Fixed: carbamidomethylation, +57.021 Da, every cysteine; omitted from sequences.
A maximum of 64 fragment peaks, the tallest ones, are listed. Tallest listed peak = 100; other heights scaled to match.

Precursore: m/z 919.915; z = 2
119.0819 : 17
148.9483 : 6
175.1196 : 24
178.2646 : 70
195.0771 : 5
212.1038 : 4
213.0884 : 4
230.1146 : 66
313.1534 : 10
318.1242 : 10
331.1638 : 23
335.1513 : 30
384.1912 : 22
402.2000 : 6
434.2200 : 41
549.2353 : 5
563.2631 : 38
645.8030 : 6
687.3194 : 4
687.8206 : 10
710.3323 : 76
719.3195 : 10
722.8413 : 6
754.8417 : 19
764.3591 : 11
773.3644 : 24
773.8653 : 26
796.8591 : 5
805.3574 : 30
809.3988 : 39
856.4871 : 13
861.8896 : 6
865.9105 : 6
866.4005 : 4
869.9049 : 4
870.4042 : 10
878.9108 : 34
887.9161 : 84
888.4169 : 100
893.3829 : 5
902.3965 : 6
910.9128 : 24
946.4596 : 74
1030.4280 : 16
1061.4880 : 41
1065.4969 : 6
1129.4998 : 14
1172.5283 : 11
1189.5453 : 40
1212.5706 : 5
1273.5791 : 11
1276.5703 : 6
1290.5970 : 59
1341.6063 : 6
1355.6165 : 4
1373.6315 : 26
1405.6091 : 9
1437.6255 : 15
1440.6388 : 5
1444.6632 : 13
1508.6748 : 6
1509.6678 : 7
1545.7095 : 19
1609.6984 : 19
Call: TQTAM[+15.9949]TQDHVFEVCR
Assignment confidence: high
Elemental formula: C75H119N23O27S2
Protein: Probable oxidoreductase protein (RHE_PB00155, Q2K281)
Organism: Rhizobium etli
Observed mass: 1837.815 Da
Order not shown by the fragments: T1-Q2
Annotated peaks:
ion	m/z
parent-CH4SO²⁺+i	888.4169
parent-CH4SO²⁺	887.9161
y5	710.3323
y7	946.4596
b2	230.1146
y10	1290.5970
y3	434.2200
y8	1061.4880
y9	1189.5453
y6	809.3988
y4	563.2631
y2	335.1513
y13²⁺	805.3574
y11-CH4SO	1373.6315
y13-CH4SO²⁺+i	773.8653
parent-H2O²⁺	910.9128
y13-CH4SO²⁺	773.3644
y1	175.1196
b3	331.1638
b4-H2O	384.1912
y13-CH4SO	1545.7095
y12²⁺	754.8417
b9	1030.4280
y11	1437.6255
b10	1129.4998
y12-CH4SO	1444.6632
y9-NH3	1172.5283
y10-NH3	1273.5791
b3-H2O	313.1534
y2-NH3	318.1242
y11²⁺	719.3195
b12	1405.6091
y12+i	1509.6678
b10-CH4SO	1065.4969
y12-CH4SO²⁺	722.8413
b4	402.2000
y10²⁺	645.8030
b12-CH4SO	1341.6063
y12	1508.6748
b11	1276.5703
b11-CH4SO	1212.5706
b5	549.2353
b2-NH3	213.0884
y11-CH4SO²⁺	687.3194
b2-H2O	212.1038

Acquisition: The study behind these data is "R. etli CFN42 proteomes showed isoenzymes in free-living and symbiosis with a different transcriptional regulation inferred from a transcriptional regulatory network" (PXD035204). The biological source of the sample is Rhizobium etli CFN 42. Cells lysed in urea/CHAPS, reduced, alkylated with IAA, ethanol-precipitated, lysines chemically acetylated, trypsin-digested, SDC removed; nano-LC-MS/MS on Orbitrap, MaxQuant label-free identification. Experimental condition: strain: CFN42; material: bacteroids from root nodules; setting: symbiosis with Phaseolus vulgaris; time: 18 days post-inoculation. Protein digestion was performed with trypsin. The spectra come from LTQ, and fragmentation was by HCD.